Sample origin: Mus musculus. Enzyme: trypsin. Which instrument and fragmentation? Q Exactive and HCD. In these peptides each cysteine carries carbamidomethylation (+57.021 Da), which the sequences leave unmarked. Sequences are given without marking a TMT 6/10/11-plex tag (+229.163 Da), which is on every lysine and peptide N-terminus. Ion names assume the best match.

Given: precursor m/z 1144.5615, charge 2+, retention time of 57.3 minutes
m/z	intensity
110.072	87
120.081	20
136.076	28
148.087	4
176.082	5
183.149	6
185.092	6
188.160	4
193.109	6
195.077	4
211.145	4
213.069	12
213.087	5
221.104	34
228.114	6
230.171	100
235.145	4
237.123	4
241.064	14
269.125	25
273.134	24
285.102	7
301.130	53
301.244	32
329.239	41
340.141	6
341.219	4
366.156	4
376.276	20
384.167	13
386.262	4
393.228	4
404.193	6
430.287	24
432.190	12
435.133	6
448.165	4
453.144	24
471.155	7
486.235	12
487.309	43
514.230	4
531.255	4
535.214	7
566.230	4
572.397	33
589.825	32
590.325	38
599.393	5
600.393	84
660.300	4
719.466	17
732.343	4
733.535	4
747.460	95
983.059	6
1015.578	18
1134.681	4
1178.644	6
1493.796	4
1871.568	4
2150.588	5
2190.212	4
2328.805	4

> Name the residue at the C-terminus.
Aspartate, i.e. D.

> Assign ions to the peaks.
| m/z | ion |
|---|---|
| 110.072 | imm H |
| 120.081 | imm F |
| 136.076 | imm Y |
| 230.171 | tag ion |
| 269.125 | int(PGN) |
| 273.134 | int(HY-CO) |
| 285.102 | int(M(+15.99)H) |
| 301.130 | int(HY) |
| 301.244 | a_1 |
| 329.239 | b_1 |
| 430.287 | b_2 |
| 432.190 | int(PGNY) |
| 448.165 | int(M(+15.99)HY) |
| 487.309 | b_3 |
| 531.255 | int(PGNYV) |
| 535.214 | y_4 |
| 572.397 | a_4 |
| 600.393 | b_4 |
| 660.300 | int(PGNYVE) |
| 719.466 | a_5 |
| 747.460 | b_5 |
| 1015.578 | b_8 |
| 1178.644 | b_9 |
| 1493.796 | b_12 |

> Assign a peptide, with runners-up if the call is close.
VTGLFPGNYVESIM(+15.99)HYTD (near certain, 99%)

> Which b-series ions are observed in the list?
b1, b2, b3, b4, b5, b8, b9 and b12.

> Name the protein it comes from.
Abl interactor 1 (Abi1, Q8CBW3), residues 464 to 481 (shared; other genes: 1).

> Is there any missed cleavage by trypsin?
The peptide contains none.